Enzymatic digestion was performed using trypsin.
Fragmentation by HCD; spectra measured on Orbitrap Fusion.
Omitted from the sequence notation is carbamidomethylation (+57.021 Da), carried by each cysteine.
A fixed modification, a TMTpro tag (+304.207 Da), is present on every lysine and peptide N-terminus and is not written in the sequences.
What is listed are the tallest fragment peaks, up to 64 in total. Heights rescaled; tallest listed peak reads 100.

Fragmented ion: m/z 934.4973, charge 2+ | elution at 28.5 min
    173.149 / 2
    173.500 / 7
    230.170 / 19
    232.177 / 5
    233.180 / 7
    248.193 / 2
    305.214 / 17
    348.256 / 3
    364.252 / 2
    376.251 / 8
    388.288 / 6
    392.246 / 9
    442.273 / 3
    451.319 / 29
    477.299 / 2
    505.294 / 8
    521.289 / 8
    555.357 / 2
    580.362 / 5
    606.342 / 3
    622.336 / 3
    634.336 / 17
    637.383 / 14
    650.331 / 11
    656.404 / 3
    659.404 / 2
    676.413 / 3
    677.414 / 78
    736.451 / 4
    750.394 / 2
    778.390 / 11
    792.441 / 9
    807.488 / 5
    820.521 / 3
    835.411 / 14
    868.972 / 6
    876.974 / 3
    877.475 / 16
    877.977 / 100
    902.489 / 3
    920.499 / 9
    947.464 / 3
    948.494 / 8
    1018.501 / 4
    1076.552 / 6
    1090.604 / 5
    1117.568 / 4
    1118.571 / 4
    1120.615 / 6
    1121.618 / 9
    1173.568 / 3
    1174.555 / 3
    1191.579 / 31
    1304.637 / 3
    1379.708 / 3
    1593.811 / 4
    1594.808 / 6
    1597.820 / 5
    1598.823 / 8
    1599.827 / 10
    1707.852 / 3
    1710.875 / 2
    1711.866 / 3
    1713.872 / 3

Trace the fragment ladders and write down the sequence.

The neutral mass calculated from the precursor m/z 934.4973 and charge 2+ is 1866.980 Da.

For the y series, read from the C-terminus and start from water plus a proton (19.018):
y1 451.319: +432.301 = K(+304.21)
y2 580.362: +129.043 = E
y3 677.414: +97.052 = P
y4 792.441: +115.027 = D
y5 920.499: +128.058 = Q
y7 1090.604: +170.105 = a gap, perhaps A + V, or G + L/I
Last y ion to MH+: 777.38 = unidentified residues

Here is the b series, read from the N-terminus and starting from a proton (1.007):
b1 392.246: +391.239 = S with the terminal +304.21
b2 521.289: +129.043 = E
b3 650.331: +129.042 = E
b4 778.390: +128.059 = Q
b5 835.411: +57.021 = G
b6 948.494: +113.083 = L/I
b7 1076.552: +128.058 = Q
b8 1191.579: +115.027 = D
MH+ - H2O - last b ion: 658.40 = unidentified residues

With a calculated mass of 1866.982 Da, SEEQGLQDPEK is the matched peptide. Note that the steps do not separate L from I.

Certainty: near certain, 99%
Assignments:
305.214: tag ion
364.252: a1
392.246: b1
451.319: y1
521.289: b2
580.362: y2
622.336: a3
650.331: b3
659.404: y3-18
677.414: y3
750.394: a4
778.390: b4
792.441: y4
835.411: b5
902.489: y5-18
920.499: y5
948.494: b6
1076.552: b7
1090.604: y7
1173.568: b8-18
1174.555: b8-17
1191.579: b8